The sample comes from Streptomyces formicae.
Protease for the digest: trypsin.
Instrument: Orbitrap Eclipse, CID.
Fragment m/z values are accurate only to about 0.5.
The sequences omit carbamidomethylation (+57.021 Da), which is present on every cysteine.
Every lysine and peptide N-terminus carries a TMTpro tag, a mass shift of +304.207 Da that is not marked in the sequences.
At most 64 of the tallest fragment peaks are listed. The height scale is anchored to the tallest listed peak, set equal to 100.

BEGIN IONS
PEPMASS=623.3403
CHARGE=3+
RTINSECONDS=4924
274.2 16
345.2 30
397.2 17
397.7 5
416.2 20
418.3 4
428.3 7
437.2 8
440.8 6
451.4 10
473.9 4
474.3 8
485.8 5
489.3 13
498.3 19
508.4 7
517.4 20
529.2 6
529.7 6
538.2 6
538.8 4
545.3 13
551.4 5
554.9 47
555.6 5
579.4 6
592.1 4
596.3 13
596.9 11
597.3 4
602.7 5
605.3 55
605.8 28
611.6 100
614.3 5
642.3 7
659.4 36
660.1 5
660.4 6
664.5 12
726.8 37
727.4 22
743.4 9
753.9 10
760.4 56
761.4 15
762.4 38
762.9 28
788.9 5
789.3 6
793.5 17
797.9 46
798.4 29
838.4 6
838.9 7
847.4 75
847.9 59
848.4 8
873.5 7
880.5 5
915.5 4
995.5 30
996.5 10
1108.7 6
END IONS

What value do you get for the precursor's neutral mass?
M = (m/z − 1.00728) × 3 = 1866.999 Da.

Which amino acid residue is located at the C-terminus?
Arginine [R].

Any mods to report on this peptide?
No, nothing to report.

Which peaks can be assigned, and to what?
274.2 y2; 345.2 y3; 416.2 y4; 545.3 y5; 659.4 y6; 760.4 y7; 873.5 y8; 437.2 y8^2+; 538.2 y10^2+; 602.7 y11^2+; 418.3 b1; 517.4 b2; 664.5 b3; 793.5 b4; 397.2 b4^2+; 880.5 b5; 995.5 b6; 498.3 b6^2+; 1108.7 b7; 554.9 b7^2+; 605.3 b8^2+; 726.8 b10^2+; 762.4 b11^2+; 797.9 b12^2+; 847.4 b13^2+; 642.3 y6-NH3; 743.4 y7-NH3; 428.3 y8-H2O^2+; 485.8 y9-H2O^2+; 596.3 b8-H2O^2+; 838.4 b13-H2O^2+; 753.9 b11-H2O^2+ or b11-NH3^2+; 761.4 y7 iso1; 996.5 b6 iso1

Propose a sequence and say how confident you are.
LVFESDLTNEAAVR
Match probability: 0.99